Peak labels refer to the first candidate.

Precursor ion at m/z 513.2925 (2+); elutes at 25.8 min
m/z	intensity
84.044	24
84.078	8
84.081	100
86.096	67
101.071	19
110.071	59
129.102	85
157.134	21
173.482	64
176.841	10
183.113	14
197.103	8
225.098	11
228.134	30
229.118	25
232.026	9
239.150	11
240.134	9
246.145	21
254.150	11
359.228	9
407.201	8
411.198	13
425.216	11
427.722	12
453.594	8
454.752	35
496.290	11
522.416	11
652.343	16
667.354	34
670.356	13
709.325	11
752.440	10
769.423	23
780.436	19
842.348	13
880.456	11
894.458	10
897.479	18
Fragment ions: immonium Q-NH3 at 84.044, immonium K-NH3 at 84.081, immonium L/I at 86.096, immonium Q at 101.071, immonium H at 110.071, int SH-CO at 197.103, int SH at 225.098, y(2)-H2O at 228.134, y(2)-NH3 at 229.118, b(2)-H2O at 239.150, b(2)-NH3 at 240.134, y(2) at 246.145, y(3) at 359.228, int VSSH at 411.198, int SSHI at 425.216, b(8)^2 at 454.752, y(4) at 496.290, y(6)-H2O at 652.343, b(6) at 667.354, y(6) at 670.356, a(7) at 752.440, y(7) at 769.423, b(7) at 780.436, y(8)-NH3 at 880.456, y(8) at 897.479
Proposed sequence: KQVSSHIQV
Estimated probability: 99%
Modified residues: none | Error: +3.8 ppm | Matched intensity: 67% | Bond coverage: 7 of 8 | Precursor neutral mass: 1024.570 Da | Residues whose order the peaks leave open: none

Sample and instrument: The material is from Homo sapiens. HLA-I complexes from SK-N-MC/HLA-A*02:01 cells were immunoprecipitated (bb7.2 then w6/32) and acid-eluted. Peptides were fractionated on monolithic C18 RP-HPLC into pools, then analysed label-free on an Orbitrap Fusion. Protease digestion: not performed. The instrument in this experiment was Orbitrap Fusion; ions were fragmented by HCD.